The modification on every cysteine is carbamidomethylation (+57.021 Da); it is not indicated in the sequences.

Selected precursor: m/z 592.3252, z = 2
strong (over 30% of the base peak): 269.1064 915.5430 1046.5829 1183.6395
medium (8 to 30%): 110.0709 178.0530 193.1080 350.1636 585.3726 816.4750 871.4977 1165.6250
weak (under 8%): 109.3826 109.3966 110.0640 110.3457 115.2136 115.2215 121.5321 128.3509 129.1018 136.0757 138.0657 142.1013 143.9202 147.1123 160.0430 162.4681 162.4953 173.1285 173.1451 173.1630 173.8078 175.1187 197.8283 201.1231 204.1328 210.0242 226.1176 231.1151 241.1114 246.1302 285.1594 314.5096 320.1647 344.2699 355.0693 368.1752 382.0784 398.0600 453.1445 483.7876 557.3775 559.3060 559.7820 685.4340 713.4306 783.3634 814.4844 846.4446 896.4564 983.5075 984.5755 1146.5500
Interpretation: HMVMQK(fo)LLR
Probability: 0.90
Competing matches: n/a
Modifications: formylation on K6
Mass error: -0.6 ppm
Matched intensity: 68%
Backbone bonds with an ion: 7 of 8
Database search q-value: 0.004
Assignments: 110.0709 -> Imm-H, 175.1187 -> y1, 231.1151 -> int. MV, 241.1114 -> a2, 269.1064 -> b2, 350.1636 -> b3-H2O, 368.1752 -> b3, 557.3775 -> y4, 685.4340 -> y5, 783.3634 -> b6, 816.4750 -> y6, 915.5430 -> y7, 1046.5829 -> y8, 1183.6395 -> parent

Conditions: Organism: Mus musculus. The protein sample was treated with trypsin for digestion. The mass spectrometer used for acquisition was Orbitrap Fusion Lumos. Charge deconvolution was applied to those fragments whose charge was readable.